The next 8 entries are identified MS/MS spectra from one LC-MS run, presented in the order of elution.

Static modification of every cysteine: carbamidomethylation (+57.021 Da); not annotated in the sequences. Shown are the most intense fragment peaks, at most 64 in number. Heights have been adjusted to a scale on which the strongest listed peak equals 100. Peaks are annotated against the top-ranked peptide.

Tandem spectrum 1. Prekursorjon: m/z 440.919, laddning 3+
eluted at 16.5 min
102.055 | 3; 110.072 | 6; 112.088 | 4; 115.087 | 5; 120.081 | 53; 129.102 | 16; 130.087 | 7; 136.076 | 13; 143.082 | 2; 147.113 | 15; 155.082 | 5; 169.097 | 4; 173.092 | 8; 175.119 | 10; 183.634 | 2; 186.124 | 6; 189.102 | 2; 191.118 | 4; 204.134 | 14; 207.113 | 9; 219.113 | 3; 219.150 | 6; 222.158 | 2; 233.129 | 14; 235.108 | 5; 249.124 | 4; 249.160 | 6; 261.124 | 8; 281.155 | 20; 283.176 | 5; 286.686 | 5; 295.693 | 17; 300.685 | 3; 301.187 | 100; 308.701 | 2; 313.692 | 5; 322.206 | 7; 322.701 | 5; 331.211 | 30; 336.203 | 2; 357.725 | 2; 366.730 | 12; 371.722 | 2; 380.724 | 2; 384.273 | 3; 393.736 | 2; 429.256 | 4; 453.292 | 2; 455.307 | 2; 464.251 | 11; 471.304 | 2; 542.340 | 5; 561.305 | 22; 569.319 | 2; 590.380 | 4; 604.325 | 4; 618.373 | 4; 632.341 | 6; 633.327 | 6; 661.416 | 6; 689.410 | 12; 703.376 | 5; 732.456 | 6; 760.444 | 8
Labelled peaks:
| m/z | ion |
|---|---|
| 147.113 | y(1) +K |
| 204.134 | y(2) +G |
| 301.187 | y(3) +P |
| 464.251 | y(4) +Y |
| 561.305 | y(5) +P |
| 281.155 | y(5)^2 |
| 632.341 | y(6) +A |
| 703.376 | y(7) +A |
| 384.273 | b(3) +RKV |
| 471.304 | b(4) +S |
| 618.373 | b(5) +F |
| 689.410 | b(6) +A |
| 760.444 | b(7) +A |
| 380.724 | b(7)^2 |
| 429.256 | b(8)^2 +P |
| 129.102 | y(1)-H2O |
| 130.087 | y(1)-NH3 |
| 186.124 | y(2)-H2O |
| 283.176 | y(3)-H2O |
| 183.634 | b(3)-H2O^2 |
| 453.292 | b(4)-H2O |
| 300.685 | b(5)-H2O^2 |
| 336.203 | b(6)-H2O^2 |
| 371.722 | b(7)-H2O^2 |
| 590.380 | a(5) |
| 661.416 | a(6) |
| 732.456 | a(7) |
| 115.087 | internal-AA-CO |
| 143.082 | internal-AA |
| 155.082 | internal-PG |
| 169.097 | internal-AP |
| 191.118 | internal-FA-CO |
| 207.113 | internal-SF-CO |
| 219.113 | internal-FA |
| 233.129 | internal-PY-CO |
| 235.108 | internal-SF |
| 261.124 | internal-PY |
| 112.088 | imm(R-NH3) |
| 120.081 | imm(F) |
| 136.076 | imm(Y) |
Top hit: RKVSFAAPYPGK
How sure: 99%
Lower-ranked matches: none in contention
Backbone bonds with an ion: 9 of 11; Protein match: TIGR00266 family protein (MXAN_0412, Q1DF90); Position in protein: 90-101

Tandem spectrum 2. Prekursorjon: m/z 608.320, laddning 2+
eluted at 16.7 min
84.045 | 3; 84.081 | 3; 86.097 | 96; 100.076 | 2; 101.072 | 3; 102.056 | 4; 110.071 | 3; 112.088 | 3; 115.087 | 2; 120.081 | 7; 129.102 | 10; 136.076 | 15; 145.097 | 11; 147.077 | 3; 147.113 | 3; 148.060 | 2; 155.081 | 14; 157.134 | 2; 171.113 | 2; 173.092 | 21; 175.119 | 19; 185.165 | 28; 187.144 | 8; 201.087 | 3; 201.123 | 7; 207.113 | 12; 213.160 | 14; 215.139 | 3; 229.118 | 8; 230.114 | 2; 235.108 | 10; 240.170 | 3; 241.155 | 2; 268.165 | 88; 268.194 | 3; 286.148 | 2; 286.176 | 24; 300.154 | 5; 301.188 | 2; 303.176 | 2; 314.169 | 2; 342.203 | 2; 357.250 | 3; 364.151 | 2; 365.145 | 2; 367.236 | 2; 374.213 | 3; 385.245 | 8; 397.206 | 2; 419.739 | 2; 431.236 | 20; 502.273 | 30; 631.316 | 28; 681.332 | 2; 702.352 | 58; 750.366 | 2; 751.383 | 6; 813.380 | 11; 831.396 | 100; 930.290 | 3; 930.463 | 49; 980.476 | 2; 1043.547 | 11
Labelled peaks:
| m/z | ion |
|---|---|
| 175.119 | y(1) +R |
| 303.176 | y(2) +Q |
| 374.213 | y(3) +A |
| 431.236 | y(4) +G |
| 502.273 | y(5) +A |
| 631.316 | y(6) +E |
| 702.352 | y(7) +A |
| 831.396 | y(8) +E |
| 930.463 | y(9) +V |
| 1043.547 | y(10) +L |
| 173.092 | b(2) +AT |
| 286.176 | b(3) +L |
| 385.245 | b(4) +V |
| 286.148 | y(2)-NH3 |
| 813.380 | y(8)-H2O |
| 155.081 | b(2)-H2O |
| 268.165 | b(3)-H2O |
| 367.236 | b(4)-H2O |
| 145.097 | a(2) |
| 357.250 | a(4) |
| 185.165 | internal-LV-CO |
| 187.144 | internal-TL-CO |
| 201.087 | internal-EA |
| 201.123 | internal-VE-CO |
| 213.160 | internal-LV |
| 215.139 | internal-TL |
| 229.118 | internal-VE |
| 300.154 | internal-VEA |
| 342.203 | internal-LVE |
| 84.045 | imm(E-H2O) |
| 86.097 | imm(L/I) |
| 101.072 | imm(Q) |
| 102.056 | imm(E) |
| 112.088 | imm(R-NH3) |
Top hit: ATLVEAEAGAQR
How sure: 99%
Lower-ranked matches: none in contention
Backbone bonds with an ion: 10 of 11; Protein match: Efflux transporter, RND family, MFP subunit (MXAN_3904, Q1D5I9); Position in protein: 122-133

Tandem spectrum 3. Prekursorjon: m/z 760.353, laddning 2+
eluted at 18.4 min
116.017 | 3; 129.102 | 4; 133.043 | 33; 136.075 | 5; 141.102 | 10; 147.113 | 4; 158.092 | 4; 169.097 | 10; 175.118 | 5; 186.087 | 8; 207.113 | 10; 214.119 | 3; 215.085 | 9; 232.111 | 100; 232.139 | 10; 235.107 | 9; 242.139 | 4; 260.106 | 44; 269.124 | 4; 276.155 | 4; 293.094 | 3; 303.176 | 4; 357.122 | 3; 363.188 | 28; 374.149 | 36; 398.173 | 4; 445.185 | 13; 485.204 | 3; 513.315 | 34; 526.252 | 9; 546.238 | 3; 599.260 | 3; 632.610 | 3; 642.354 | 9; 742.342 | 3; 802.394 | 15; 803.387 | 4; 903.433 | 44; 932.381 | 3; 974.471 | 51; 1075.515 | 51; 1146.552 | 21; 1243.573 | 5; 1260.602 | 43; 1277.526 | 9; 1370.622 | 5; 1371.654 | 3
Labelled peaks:
| m/z | ion |
|---|---|
| 175.118 | y(1) +R |
| 232.139 | y(2) +G |
| 303.176 | y(3) +A |
| 513.315 | y(5) +PL |
| 642.354 | y(6) +E |
| 802.394 | y(7) +C |
| 903.433 | y(8) +T |
| 974.471 | y(9) +A |
| 1075.515 | y(10) +T |
| 1146.552 | y(11) +A |
| 1260.602 | y(12) +N |
| 260.106 | b(2) +CV |
| 374.149 | b(3) +N |
| 445.185 | b(4) +A |
| 546.238 | b(5) +T |
| 158.092 | y(1)-NH3 |
| 1243.573 | y(12)-NH3 |
| 357.122 | b(3)-NH3 |
| 599.260 | b(6)-H2O |
| 133.043 | a(1) |
| 232.111 | a(2) |
| 186.087 | internal-NA |
| 214.119 | internal-VN |
Top hit: CVNATATCEPLAGR
How sure: 99%
Lower-ranked matches: none in contention
Backbone bonds with an ion: 11 of 13; Protein match: Invertase recombinase-like protein (MXAN_6270, Q1CYX4); Position in protein: 379-392

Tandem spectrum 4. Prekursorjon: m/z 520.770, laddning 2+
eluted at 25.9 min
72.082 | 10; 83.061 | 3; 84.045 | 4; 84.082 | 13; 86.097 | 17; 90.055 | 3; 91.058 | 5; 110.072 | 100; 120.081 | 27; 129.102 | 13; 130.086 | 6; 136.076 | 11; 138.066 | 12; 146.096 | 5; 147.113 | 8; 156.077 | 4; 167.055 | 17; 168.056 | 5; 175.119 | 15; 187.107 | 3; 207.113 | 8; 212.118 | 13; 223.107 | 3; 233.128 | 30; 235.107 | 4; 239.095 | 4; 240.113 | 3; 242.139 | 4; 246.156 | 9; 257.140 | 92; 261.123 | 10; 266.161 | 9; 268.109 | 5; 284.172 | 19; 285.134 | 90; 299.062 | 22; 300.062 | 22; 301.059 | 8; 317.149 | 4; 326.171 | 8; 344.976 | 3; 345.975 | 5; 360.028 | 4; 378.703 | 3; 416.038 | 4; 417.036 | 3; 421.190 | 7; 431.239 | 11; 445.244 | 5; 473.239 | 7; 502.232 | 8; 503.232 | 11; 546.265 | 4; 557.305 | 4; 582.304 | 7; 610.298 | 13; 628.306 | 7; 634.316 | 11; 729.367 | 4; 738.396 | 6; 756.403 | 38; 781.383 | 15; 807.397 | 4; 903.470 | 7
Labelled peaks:
| m/z | ion |
|---|---|
| 147.113 | y(1) +K |
| 284.172 | y(2) +H |
| 431.239 | y(3) +F |
| 546.265 | y(4) +D |
| 756.403 | y(6) +PL |
| 378.703 | y(6)^2 |
| 903.470 | y(7) +F |
| 285.134 | b(2) +HF |
| 610.298 | b(5) +PLD |
| 129.102 | y(1)-H2O |
| 130.086 | y(1)-NH3 |
| 266.161 | y(2)-H2O |
| 738.396 | y(6)-H2O |
| 257.140 | a(2) |
| 582.304 | a(5) |
| 326.171 | internal-PLD |
| 473.239 | internal-FPLD |
| 84.082 | imm(K-NH3) |
| 86.097 | imm(L/I) |
| 110.072 | imm(H) |
| 120.081 | imm(F) |
Top hit: HFPLDFHK
How sure: 99%
Lower-ranked matches: none in contention
Backbone bonds with an ion: 6 of 7; Protein match: Lipoprotein (MXAN_4966, Q1D2K1); Position in protein: 243-250

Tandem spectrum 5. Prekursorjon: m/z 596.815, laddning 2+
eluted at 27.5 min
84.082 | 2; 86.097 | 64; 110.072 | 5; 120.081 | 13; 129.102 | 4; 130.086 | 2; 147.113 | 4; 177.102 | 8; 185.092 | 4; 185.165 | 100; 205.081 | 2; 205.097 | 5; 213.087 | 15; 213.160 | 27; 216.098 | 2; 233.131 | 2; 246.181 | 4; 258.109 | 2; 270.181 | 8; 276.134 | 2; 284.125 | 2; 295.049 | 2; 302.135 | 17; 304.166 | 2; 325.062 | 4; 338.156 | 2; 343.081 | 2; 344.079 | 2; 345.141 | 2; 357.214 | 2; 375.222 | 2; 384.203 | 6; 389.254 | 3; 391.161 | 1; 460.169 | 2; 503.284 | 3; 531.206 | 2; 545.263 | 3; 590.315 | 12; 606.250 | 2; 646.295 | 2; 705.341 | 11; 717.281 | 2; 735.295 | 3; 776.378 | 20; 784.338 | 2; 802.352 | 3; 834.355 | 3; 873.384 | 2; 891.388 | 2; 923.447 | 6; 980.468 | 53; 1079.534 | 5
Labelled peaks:
| m/z | ion |
|---|---|
| 147.113 | y(1) +K |
| 246.181 | y(2) +V |
| 375.222 | y(3) +E |
| 503.284 | y(4) +Q |
| 590.315 | y(5) +S |
| 705.341 | y(6) +D |
| 776.378 | y(7) +A |
| 923.447 | y(8) +F |
| 980.468 | y(9) +G |
| 1079.534 | y(10) +V |
| 213.160 | b(2) +LV |
| 270.181 | b(3) +G |
| 129.102 | y(1)-H2O |
| 130.086 | y(1)-NH3 |
| 357.214 | y(3)-H2O |
| 185.165 | a(2) |
| 177.102 | internal-GF-CO |
| 205.097 | internal-GF |
| 216.098 | internal-SQ |
| 258.109 | internal-QE |
| 276.134 | internal-GFA |
| 304.166 | internal-VGF |
| 345.141 | internal-SQE |
| 391.161 | internal-GFAD |
| 460.169 | internal-DSQE |
| 84.082 | imm(K-NH3) |
| 86.097 | imm(L/I) |
| 120.081 | imm(F) |
Top hit: LVGFADSQEVK
How sure: 99%
Lower-ranked matches: none in contention
Backbone bonds with an ion: 10 of 10; Protein match: Adventurous gliding motility protein CglE (MXAN_4866, Q1D2U9); Position in protein: 127-137

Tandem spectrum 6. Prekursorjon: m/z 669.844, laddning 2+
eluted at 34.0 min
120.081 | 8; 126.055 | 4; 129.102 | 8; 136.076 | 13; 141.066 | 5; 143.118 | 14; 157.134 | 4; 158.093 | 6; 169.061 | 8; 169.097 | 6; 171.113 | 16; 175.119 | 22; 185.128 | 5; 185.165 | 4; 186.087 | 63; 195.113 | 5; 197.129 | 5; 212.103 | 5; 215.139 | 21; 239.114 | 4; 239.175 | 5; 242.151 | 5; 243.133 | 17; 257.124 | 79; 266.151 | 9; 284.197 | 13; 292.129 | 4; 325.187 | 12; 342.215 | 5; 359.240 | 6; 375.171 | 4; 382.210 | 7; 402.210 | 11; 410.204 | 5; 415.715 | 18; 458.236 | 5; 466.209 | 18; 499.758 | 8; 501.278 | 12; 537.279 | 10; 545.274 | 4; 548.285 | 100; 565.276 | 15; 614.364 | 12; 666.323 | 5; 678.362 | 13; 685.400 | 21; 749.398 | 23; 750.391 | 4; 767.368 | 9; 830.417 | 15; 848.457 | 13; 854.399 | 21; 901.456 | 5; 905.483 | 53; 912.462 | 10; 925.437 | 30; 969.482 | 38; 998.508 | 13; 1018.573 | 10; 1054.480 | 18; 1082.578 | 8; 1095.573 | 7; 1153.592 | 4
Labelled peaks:
| m/z | ion |
|---|---|
| 175.119 | y(1) +R |
| 466.209 | y(4) +GSM[+15.9949] |
| 565.276 | y(5) +V |
| 678.362 | y(6) +L |
| 749.398 | y(7) +A |
| 912.462 | y(8) +Y |
| 969.482 | y(9) +G |
| 186.087 | b(2) +AN |
| 257.124 | b(3) +A |
| 402.210 | y(4)-CH4SO |
| 501.278 | y(5)-CH4SO |
| 614.364 | y(6)-CH4SO |
| 685.400 | y(7)-CH4SO |
| 848.457 | y(8)-CH4SO |
| 905.483 | y(9)-CH4SO |
| 1018.573 | y(10)-CH4SO |
| 169.061 | b(2)-NH3 |
| 239.114 | b(3)-H2O |
| 410.204 | b(5)-NH3 |
| 158.093 | a(2) |
| 242.151 | internal-ALG |
| 292.129 | internal-GYA |
| 136.076 | imm(Y) |
Top hit: ANALGYALVGSM[+15.9949]R
How sure: 99%
Lower-ranked matches: none in contention
Backbone bonds with an ion: 9 of 12; Protein match: MotA/TolQ/ExbB proton channel family protein (MXAN_6483, Q1CYB8); Position in protein: 210-222
Likely co-fragmented peptide: GLLEASTESAGFR (2+), giving b(2) 171.113, b(3) 284.197, y(5) 537.279, y(6) 666.323, y(7) 767.368, y(8) 854.399, y(9) 925.437, y(10) 1054.480

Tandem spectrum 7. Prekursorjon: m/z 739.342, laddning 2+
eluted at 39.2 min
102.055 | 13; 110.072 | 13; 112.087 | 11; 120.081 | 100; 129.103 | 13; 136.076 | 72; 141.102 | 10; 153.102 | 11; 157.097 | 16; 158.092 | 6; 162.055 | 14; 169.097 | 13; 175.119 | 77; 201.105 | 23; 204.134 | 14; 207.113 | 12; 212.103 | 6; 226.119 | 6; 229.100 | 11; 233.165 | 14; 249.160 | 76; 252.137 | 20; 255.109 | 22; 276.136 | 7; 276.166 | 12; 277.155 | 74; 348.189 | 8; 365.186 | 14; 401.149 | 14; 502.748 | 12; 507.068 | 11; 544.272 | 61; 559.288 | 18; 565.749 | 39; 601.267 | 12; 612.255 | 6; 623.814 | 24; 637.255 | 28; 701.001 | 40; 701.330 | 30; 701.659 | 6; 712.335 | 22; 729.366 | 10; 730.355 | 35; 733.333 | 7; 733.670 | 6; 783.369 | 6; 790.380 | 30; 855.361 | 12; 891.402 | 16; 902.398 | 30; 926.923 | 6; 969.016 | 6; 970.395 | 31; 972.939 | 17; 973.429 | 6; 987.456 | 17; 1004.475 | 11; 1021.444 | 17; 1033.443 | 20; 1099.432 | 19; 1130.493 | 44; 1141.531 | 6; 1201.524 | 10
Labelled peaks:
| m/z | ion |
|---|---|
| 204.134 | y(2) +GK |
| 544.272 | y(5) +PNE |
| 730.355 | y(6) +W |
| 902.398 | y(8) +GD |
| 1033.443 | y(9) +M |
| 1130.493 | y(10) +P |
| 565.749 | y(10)^2 |
| 1201.524 | y(11) +A |
| 601.267 | y(11)^2 |
| 277.155 | b(2) +LY |
| 348.189 | b(3) +A |
| 129.103 | y(1)-H2O |
| 712.335 | y(6)-H2O |
| 249.160 | a(2) |
| 401.149 | internal-PMGD |
| 102.055 | imm(E) |
| 136.076 | imm(Y) |
Top hit: LYAPMGDWPNEGK
How sure: 99%
Lower-ranked matches: none in contention
Backbone bonds with an ion: 7 of 12; Protein match: Oxidoreductase aldo/keto reductase family (MXAN_0678, Q1DEH7); Position in protein: 86-98

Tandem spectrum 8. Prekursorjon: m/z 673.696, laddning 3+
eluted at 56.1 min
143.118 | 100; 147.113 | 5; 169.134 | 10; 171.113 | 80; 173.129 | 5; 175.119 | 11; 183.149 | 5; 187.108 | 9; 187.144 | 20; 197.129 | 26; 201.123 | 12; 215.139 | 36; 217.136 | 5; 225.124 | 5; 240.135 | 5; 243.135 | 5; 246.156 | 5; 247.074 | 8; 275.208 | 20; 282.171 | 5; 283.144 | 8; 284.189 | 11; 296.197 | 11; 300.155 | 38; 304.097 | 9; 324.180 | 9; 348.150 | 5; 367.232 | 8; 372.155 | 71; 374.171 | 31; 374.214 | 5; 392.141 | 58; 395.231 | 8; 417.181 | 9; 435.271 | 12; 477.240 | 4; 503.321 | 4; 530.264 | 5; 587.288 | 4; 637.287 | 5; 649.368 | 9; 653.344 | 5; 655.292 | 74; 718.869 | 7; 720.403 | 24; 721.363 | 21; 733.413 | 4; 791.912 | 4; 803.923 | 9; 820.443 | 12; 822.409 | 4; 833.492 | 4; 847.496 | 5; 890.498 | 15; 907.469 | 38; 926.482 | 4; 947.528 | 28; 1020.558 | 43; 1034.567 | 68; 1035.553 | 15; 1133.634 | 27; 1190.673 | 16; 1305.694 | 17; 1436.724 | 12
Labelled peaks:
| m/z | ion |
|---|---|
| 147.113 | y(1) +K |
| 275.208 | y(2) +K |
| 503.321 | y(4) +LD |
| 733.413 | y(6) +TE |
| 820.443 | y(7) +S |
| 907.469 | y(8) +S |
| 1020.558 | y(9) +I |
| 1133.634 | y(10) +I |
| 1190.673 | y(11) +G |
| 1305.694 | y(12) +D |
| 653.344 | y(12)^2 |
| 1436.724 | y(13) +M |
| 718.869 | y(13)^2 |
| 803.923 | y(15)^2 +GL |
| 171.113 | b(2) +AV |
| 300.155 | b(3) +E |
| 187.108 | y(3)-NH3^2 |
| 395.231 | b(4)-H2O |
| 143.118 | a(2) |
| 304.097 | internal-MDG |
| 417.181 | internal-GLMD |
Top hit: AVELGLMDGIISSTELDKK
How sure: 99%
Lower-ranked matches: none in contention
Backbone bonds with an ion: 14 of 18; Protein match: Signal peptide peptidase SppA, 36K type (sppA, Q1D9H3); Position in protein: 489-507
Likely co-fragmented peptide: LTVSGGLAVDFLR (2+), giving y(1) 175.119, b(2) 215.139, y(3) 435.271, y(5) 649.368, y(6) 720.403, y(7) 833.492, y(9) 947.528, y(10) 1034.567

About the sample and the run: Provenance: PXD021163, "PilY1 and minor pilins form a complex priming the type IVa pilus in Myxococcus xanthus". The sample was obtained from Myxococcus xanthus DK 1622. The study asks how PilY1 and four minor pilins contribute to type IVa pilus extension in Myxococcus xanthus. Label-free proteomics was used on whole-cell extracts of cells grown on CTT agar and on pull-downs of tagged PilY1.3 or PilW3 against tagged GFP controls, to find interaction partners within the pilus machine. Digestion protease: trypsin. Instrument | Q Exactive.